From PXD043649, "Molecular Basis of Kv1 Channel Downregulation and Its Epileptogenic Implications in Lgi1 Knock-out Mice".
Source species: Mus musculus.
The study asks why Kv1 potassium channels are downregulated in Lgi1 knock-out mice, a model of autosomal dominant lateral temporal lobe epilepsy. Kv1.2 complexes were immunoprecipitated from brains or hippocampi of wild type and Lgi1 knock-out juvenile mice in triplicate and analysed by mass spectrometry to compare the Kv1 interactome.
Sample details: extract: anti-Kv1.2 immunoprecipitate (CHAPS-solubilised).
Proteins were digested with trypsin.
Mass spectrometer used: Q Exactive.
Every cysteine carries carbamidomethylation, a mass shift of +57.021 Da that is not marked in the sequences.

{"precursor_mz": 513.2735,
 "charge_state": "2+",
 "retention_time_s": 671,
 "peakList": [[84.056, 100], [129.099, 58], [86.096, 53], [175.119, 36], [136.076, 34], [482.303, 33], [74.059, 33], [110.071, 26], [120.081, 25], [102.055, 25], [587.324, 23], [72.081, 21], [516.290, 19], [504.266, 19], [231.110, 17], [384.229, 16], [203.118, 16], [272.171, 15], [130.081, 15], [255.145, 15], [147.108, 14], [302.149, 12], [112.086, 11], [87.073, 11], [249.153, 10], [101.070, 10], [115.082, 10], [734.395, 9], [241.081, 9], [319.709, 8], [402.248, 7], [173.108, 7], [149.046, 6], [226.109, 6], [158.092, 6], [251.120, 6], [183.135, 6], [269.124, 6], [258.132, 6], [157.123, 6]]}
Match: EEERPLPR - 99%
PTMs: none; Elemental formula: C43H72N14O15; Precursor mass error: +2.2 ppm; Matched intensity: 32%; Cleavages seen: 5 of 7; Species: Mus musculus; Residues whose order the peaks leave open: P5-L6
Peaks accounted for: 86.096 imm. L/I; 175.119 y1; 482.303 y4; 102.055 a1; 504.266 precursor-H2O++; 384.229 y6++; 272.171 y2; 255.145 y2-NH3; 112.086 imm. R-NH3; 241.081 b2-H2O; 319.709 y5++; 158.092 y1-NH3